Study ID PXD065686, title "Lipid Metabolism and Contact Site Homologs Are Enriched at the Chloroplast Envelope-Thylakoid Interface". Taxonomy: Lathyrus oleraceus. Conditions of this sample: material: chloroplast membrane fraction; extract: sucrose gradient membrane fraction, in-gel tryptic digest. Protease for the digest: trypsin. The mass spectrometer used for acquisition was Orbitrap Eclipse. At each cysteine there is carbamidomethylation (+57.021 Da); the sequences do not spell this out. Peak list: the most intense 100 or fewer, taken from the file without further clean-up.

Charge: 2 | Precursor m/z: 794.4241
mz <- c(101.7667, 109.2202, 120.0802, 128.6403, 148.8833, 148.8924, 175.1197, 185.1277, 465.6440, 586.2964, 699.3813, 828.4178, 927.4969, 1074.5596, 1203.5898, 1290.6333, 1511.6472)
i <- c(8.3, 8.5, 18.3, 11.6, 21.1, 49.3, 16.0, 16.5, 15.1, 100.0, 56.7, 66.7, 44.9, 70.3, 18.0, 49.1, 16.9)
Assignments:
  175.1197 y1+ +R
  586.2964 y5+
  699.3813 y6+ +I
  828.4178 y7+ +E
  927.4969 y8+ +V
  1074.5596 y9+ +F
  1203.5898 y10+ +E
  1290.6333 y11+ +S
  185.1277 b2+ +AL
  120.0802 imm F
Candidate sequences:
#1 ALLSEFVEIPAENR, probability 99%
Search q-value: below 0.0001; Protein: ATP-dependent zinc metalloprotease FTSH 2 (KIW84_072256, A0A9D4ZU44); Residues: 671-684; Protein's organism: Pisum sativum; Precursor neutral mass: 1586.834 Da